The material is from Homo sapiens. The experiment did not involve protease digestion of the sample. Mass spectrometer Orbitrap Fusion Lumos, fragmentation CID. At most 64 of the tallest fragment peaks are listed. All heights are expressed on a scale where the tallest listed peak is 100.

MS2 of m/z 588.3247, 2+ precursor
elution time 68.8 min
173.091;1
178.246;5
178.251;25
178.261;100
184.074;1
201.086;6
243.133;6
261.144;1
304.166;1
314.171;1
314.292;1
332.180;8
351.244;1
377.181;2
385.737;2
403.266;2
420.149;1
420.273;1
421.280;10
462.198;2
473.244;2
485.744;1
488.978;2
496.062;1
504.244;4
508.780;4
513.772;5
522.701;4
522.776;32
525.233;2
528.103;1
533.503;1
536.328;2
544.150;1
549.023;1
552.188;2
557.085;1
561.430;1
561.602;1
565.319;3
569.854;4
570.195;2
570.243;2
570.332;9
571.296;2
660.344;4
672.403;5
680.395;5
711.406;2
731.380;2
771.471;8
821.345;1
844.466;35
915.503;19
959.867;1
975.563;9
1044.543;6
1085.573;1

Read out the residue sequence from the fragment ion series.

Precursor: m/z 588.3247; charge: 2+; neutral mass: 1174.635 Da.

y ions read from the C-terminal end; the starting point is water plus a proton (19.018):
y2 261.144: +242.126 = possibly E + L/I, or K + N (order not shown)
y3 332.180: +71.036 = A
y? 672.403: +340.223 = an unread stretch
y? 771.471: +99.068 = V
y? 975.563: +204.092 = possibly F + G (order not shown)
End of the y ladder to MH+: 200.08 = possibly A + E, or C + P (order not shown)

We read the b series from the N-terminus, starting from a proton (1.007):
b2 201.086: +200.079 = possibly A + E, or C + P (order not shown)
b? 504.244: +303.158 = possibly F + R (order not shown)
b? 660.344: +156.100 = R
b? 731.380: +71.036 = A
b? 844.466: +113.086 = L/I
b? 915.503: +71.037 = A
b? 1044.543: +129.040 = E
Remainder from the last b ion to MH+ minus water: 113.09 = L/I

That gives (200.079 Da)(204.092 Da)VRALAEL; these steps do not settle the rest. L is written for L/I.

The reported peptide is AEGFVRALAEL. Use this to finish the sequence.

AE weighs 200.080, for the gap of 200.079.
GF weighs 204.090, for the gap of 204.092.
Peptide mass: 1174.635 Da (calculated).

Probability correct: 0.99
What each peak is: a2 = 173.091; b2 = 201.086; y2-H2O = 243.133; y2 = 261.144; int GFV = 304.166; y3-H2O = 314.171; y3 = 332.180; b5 = 504.244; b10-H2O++ = 513.772; b10++ = 522.776; b6 = 660.344; y6 = 672.403; b7 = 731.380; y7 = 771.471; b8 = 844.466; b9 = 915.503; y9 = 975.563; b10 = 1044.543